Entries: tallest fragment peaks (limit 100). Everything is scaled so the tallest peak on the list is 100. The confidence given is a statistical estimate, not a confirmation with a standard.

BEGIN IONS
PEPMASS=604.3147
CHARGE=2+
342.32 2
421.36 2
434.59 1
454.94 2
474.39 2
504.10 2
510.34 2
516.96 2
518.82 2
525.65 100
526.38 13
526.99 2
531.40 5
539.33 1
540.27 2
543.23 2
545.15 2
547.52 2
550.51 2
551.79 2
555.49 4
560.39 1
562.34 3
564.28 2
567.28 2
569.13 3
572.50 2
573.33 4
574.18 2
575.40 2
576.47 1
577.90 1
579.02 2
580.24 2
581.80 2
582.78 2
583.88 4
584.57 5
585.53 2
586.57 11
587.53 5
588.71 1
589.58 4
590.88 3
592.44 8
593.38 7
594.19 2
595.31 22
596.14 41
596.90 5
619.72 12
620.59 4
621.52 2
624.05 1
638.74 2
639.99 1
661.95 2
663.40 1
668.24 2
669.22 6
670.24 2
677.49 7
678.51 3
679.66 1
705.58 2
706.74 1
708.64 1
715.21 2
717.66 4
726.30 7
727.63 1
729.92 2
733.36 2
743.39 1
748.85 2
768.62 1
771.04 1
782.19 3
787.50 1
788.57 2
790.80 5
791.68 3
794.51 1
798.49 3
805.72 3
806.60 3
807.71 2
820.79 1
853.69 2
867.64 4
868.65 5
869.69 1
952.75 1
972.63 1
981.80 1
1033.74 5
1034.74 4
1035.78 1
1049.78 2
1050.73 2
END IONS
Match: ASPFQAGQFVR
Confidence: probable, 90%
Modified residues: none
Precursor mass error: +0.2 ppm
Matched intensity: 32%
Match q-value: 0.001
From protein: Protein kinase domain-containing protein (SELMODRAFT_174753, D8RVV4)
Location: 470-480
Protein's organism: Selaginella moellendorffii
Order not shown by the fragments: A1-S2, P3-Q5, A6-V10
Marked peaks: 525.65 (y9^2+), 595.31 (parent-H2O^2+), 677.49 (y6), 678.51 (y6 isotope), 788.57 (y7-NH3), 1033.74 (b10)

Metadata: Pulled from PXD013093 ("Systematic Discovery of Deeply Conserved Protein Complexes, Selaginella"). Species: Selaginella moellendorffii. Sample details: run type: fraction series; material: green tissue; extract: native protein extract, size exclusion chromatography; fraction: SEC fraction 12. Peptides were generated by digestion with trypsin. Instrument = Orbitrap Fusion Lumos. Fragment masses are of low resolution, good to about 0.5 m/z.